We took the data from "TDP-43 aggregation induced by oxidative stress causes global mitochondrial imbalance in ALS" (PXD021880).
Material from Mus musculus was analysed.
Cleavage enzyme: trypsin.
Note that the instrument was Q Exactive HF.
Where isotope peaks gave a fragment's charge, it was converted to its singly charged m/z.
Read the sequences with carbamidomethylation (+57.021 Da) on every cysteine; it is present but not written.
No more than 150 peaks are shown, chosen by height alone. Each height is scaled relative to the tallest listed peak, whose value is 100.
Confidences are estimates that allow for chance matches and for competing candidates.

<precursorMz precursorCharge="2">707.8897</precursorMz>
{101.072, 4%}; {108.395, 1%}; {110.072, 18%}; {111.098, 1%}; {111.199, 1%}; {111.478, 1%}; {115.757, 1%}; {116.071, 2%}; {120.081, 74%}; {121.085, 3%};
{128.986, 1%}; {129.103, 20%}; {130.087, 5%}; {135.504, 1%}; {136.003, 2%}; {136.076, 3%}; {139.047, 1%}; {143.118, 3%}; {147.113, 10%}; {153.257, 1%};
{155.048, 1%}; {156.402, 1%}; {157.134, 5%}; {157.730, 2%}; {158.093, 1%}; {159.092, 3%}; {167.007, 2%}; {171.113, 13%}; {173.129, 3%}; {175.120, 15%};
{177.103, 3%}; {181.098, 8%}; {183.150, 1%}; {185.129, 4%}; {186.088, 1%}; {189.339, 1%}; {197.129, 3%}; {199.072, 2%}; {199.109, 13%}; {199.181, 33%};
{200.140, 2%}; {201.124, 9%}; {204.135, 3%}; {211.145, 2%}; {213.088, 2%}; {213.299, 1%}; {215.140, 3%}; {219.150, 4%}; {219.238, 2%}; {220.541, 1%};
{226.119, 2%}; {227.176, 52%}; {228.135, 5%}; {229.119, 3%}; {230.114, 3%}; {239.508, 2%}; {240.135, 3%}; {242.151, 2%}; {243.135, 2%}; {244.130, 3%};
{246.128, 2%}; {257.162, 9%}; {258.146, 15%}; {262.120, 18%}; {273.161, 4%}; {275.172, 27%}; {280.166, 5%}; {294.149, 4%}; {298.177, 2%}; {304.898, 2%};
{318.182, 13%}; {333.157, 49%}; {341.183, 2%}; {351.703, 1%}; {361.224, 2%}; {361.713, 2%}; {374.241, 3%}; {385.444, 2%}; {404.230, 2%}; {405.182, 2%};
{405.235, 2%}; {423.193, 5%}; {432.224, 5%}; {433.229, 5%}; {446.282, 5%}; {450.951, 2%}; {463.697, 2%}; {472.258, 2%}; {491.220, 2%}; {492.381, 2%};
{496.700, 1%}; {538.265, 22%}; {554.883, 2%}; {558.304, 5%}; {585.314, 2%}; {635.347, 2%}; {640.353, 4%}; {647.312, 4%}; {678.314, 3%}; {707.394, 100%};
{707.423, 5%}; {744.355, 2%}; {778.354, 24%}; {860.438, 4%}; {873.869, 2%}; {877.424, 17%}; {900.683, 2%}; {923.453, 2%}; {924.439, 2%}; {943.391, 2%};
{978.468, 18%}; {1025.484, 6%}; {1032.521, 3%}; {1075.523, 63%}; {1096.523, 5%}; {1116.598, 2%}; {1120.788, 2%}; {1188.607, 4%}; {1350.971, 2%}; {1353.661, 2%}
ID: LLLPTVMNTQER - confident
Calculated mass: 1413.7650 Da
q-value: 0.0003
From protein: Nuclear RNA export factor 7 (Nxf7, Q80SZ6)
Location: 359-370
Protein's organism: Mus musculus
Order not fixed by the main ion series: N8-T9, Q10-E11
Assignments: 1075.523 y9 | 227.176 b2 | 199.181 a2 | 778.354 y6 | 538.265 y9++ | 978.468 y8 | 877.424 y7 | 175.120 y1 | 280.166 int PTV-H2O | 432.224 y3 | 1188.607 y10 | 647.312 y5 | 101.072 imm Q | 298.177 int PTV | 158.093 y1-NH3